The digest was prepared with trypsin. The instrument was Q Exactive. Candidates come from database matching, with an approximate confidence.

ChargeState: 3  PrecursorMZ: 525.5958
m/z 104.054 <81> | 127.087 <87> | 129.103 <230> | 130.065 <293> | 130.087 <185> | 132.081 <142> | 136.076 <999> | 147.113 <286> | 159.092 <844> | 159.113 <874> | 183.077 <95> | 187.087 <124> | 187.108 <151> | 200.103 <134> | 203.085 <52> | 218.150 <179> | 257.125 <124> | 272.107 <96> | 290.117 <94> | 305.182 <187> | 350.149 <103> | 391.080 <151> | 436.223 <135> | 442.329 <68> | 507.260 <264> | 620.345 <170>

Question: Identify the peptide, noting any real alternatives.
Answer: SVAQGYYWLAMSAK
Probability: 99%

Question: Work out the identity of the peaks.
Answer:
104.054	imm(M)
129.103	y1-H2O
130.087	y1-NH3
136.076	imm(Y)
147.113	y1
159.092	imm(W)
159.113	a2
187.108	b2
200.103	internal-AQ
203.085	internal-AM
218.150	y2
257.125	internal-AQG
272.107	internal-AMS-H2O
290.117	internal-AMS
305.182	y3
350.149	internal-YW
436.223	y4
507.260	y5
620.345	y6

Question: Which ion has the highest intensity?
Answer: m/z 136.076 = imm(Y); the immonium ion of tyrosine.

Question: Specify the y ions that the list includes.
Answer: y1, y2, y3, y4, y5 and y6.

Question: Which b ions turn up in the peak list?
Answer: b2.

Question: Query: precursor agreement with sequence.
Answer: The error is +3.6 ppm, given a calculated m/z of 525.5939.